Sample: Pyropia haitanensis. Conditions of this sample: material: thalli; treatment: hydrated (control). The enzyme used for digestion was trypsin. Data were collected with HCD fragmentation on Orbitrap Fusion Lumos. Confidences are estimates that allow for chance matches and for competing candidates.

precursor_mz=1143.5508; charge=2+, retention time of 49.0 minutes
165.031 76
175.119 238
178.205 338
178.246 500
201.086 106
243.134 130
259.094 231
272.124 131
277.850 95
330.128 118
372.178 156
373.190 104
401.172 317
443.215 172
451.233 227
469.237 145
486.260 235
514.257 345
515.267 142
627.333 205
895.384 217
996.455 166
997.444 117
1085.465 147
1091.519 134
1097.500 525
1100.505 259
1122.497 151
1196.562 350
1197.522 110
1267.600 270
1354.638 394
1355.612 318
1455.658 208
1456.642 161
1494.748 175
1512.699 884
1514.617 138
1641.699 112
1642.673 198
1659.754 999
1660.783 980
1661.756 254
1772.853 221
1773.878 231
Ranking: {"AAEELIFGTSAVTTGASNDFER": "99%"}
Modified residues: none; Elemental formula: C98H152N26O37; Monoisotopic mass: 2285.0812 Da; Explained intensity: 56%; Cleavages seen: 14 of 21; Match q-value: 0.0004; From protein: Uncharacterized protein (I4F81_001363, A0ACC3BMM8); Position in protein: 635-656; Order not shown by the fragments: A1-E3, G15-D19, F20-E21
Assignments: y16 at 1659.754 | y15 at 1512.699 | y10 at 1097.500 | y13 at 1354.638 | y11 at 1196.562 | b5 at 514.257 | b4 at 401.172 | y12 at 1267.600 | y1 at 175.119 | a5 at 486.260 | int. EE at 259.094 | y3 at 451.233 | y17 at 1772.853 | y8 at 895.384 | y14 at 1455.658 | b6 at 627.333 | int. AEEL at 443.215 | y9 at 996.455 | int. EEL at 372.178 | b3 at 272.124 | int. EL at 243.134